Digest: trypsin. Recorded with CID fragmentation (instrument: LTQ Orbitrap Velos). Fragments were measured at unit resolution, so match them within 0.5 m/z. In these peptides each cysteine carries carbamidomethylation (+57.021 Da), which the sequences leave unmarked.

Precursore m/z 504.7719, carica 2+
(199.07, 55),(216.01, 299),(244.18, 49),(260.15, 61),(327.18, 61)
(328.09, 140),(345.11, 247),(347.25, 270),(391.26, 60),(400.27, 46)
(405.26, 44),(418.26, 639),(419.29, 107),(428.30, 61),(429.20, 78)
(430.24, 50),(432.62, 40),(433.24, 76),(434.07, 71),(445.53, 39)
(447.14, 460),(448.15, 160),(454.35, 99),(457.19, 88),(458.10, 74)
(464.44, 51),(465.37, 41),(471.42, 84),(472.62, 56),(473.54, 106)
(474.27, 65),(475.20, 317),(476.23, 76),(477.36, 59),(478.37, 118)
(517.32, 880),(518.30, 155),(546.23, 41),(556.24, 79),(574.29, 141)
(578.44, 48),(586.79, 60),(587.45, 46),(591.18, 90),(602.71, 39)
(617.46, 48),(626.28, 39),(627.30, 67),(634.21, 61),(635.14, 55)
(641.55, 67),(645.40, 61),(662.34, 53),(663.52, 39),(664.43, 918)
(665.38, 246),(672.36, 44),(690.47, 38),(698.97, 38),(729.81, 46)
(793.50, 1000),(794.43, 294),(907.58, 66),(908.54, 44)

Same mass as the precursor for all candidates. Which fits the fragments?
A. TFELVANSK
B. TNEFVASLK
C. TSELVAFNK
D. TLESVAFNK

Best fit: B
Matches (b and y ions) = 5 for A, 12 for B, 3 for C and 5 for D.

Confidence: 99%
Fragment annotation: {"793.50": "y(7)+", "664.43": "y(6)+", "517.32": "y(5)+", "418.26": "y(4)+", "475.20": "b(4)-NH3+", "216.01": "b(2)+", "794.43": "y(7)+ 13C", "347.25": "y(3)+", "345.11": "b(3)+", "665.38": "y(6)+ 13C", "518.30": "y(5)+ 13C", "574.29": "b(5)-NH3+", "328.09": "b(3)-NH3+", "419.29": "y(4)+ 13C", "454.35": "y(8)++", "591.18": "b(5)+", "476.23": "b(4)-NH3+ 13C", "474.27": "b(4)-H2O+", "327.18": "b(3)-H2O+", "260.15": "y(2)+", "199.07": "b(2)-NH3+", "662.34": "b(6)+", "400.27": "y(4)-H2O+"}